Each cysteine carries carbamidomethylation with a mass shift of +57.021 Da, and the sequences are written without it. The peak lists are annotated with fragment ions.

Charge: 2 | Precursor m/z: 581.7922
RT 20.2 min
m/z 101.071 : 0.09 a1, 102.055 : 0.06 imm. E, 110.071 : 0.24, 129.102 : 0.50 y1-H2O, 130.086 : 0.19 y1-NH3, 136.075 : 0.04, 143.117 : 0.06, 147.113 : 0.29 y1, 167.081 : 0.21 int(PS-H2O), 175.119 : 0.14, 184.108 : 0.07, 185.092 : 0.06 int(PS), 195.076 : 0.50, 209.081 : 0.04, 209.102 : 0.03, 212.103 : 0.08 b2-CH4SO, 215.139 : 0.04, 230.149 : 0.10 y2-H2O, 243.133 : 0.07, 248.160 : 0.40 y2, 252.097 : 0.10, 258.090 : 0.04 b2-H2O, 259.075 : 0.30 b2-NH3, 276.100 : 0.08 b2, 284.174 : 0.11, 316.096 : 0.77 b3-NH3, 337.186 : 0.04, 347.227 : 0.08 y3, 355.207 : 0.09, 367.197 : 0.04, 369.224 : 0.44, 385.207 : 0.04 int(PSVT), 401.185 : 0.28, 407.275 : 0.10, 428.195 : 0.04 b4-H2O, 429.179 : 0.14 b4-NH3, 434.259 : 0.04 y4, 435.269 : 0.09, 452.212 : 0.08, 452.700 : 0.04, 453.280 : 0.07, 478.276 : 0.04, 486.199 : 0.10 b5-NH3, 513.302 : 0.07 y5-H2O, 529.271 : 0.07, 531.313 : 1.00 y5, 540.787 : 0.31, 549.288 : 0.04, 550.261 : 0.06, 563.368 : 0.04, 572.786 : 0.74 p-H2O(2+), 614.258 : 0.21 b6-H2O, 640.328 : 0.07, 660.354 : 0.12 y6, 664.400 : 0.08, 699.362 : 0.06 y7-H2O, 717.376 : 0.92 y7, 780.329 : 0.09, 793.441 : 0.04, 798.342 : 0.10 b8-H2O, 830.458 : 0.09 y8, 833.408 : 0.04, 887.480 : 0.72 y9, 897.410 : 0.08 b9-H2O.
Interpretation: QM[Oxidation]GLGEPSVTK
ID confidence: very strong, 99%
PTMs: oxidation on M2; Theoretical neutral mass: 1161.5700 Da; Cleavages seen: 9 of 10; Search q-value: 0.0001; Neutral mass: 1161.570 Da; Order taken from the database: Q1-M2

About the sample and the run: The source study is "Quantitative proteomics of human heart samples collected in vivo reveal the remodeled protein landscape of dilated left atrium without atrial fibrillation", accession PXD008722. Derived from Homo sapiens. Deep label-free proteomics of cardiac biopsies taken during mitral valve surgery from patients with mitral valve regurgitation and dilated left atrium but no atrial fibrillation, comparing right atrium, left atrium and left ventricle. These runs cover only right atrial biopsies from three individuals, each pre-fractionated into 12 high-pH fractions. Recorded for this sample: material: right atrium biopsy; clinical group: mitral valve regurgitation; fraction: 2. The proteins underwent trypsin digestion. Acquisition: HCD on Q Exactive.